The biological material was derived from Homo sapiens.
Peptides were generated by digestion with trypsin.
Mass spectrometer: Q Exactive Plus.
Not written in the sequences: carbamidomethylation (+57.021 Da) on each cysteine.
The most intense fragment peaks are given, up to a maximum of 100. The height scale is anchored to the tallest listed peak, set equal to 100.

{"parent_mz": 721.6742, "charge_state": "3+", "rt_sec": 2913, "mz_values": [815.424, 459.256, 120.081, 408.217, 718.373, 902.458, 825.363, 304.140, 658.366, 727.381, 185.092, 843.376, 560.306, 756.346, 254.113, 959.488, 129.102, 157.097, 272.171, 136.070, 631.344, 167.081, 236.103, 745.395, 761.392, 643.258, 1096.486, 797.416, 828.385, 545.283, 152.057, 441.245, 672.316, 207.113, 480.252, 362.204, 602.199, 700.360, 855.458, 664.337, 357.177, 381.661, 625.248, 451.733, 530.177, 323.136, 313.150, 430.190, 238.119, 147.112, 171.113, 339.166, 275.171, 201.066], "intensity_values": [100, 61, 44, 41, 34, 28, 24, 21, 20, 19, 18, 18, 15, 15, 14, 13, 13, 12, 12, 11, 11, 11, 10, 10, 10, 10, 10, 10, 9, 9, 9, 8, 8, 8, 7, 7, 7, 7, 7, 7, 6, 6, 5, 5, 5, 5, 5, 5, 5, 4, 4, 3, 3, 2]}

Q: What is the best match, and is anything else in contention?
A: S[Phospho]PHQLLSPSSFSPSATPSQK, near certain, 99%

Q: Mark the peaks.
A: 120.08 (immonium F), 129.10 (y1-H2O), 147.11 (y1), 157.10 (SP-CO internal), 167.08 (b2-H3PO4), 185.09 (SP internal), 275.17 (y2), 304.14 (b3-H3PO4), 313.15 (PSQ internal), 357.18 (PSAT internal), 362.20 (y3), 408.22 (y8^2), 441.25 (y4-H2O), 451.73 (y9^2), 459.26 (y4), 530.18 (b4), 545.28 (b5-H3PO4), 560.31 (y5), 625.25 (b5-H2O), 631.34 (y6), 643.26 (b5), 658.37 (b6-H3PO4), 700.36 (y7-H2O), 718.37 (y7), 745.40 (b7-H3PO4), 756.35 (b6), 797.42 (y8-H2O), 815.42 (y8), 825.36 (b7-H2O), 843.38 (b7), 902.46 (y9), 1096.49 (b10-H2O)

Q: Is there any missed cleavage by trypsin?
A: No missed sites.